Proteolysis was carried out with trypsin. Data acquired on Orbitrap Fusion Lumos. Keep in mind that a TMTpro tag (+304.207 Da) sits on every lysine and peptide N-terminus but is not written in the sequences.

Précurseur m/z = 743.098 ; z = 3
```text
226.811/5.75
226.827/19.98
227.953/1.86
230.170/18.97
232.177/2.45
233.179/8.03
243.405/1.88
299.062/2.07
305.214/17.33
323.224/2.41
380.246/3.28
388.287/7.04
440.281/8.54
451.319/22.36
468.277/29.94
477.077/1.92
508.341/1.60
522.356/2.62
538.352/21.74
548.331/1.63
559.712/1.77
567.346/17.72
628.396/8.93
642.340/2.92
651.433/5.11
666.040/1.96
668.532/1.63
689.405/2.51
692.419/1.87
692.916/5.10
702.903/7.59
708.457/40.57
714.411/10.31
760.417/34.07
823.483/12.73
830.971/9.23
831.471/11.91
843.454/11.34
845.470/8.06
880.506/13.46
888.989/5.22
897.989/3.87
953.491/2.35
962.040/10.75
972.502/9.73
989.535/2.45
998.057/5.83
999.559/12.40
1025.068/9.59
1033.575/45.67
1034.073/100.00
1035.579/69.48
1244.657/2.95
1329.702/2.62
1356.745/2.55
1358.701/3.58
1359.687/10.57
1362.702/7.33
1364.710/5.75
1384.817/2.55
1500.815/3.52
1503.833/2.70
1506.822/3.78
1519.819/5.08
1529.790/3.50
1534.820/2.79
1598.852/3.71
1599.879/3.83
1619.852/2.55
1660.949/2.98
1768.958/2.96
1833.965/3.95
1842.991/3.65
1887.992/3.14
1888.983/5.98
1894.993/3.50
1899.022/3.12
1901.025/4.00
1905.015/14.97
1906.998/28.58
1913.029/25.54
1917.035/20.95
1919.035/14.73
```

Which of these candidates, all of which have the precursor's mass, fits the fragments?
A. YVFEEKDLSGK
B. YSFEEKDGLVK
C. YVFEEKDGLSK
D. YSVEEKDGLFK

(C)
Matches (b and y ions) = 19 for A, 4 for B, 21 for C and 4 for D.

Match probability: 0.99
Matched peaks: 305.214 (cleaved tag), 440.281 (a1), 451.319 (y1), 468.277 (b1), 538.352 (y2), 567.346 (b2), 628.396 (y6^2), 651.433 (y3), 692.916 (y7^2), 702.903 (b6^2), 708.457 (y4), 714.411 (b3), 760.417 (b7^2), 823.483 (y5), 830.971 (y9^2), 831.471 (y9^2 iso1), 843.454 (b4), 845.470 (b9^2), 880.506 (y10^2), 888.989 (b10^2), 972.502 (b5), 1384.817 (y7), 1519.819 (b7), 1660.949 (y9)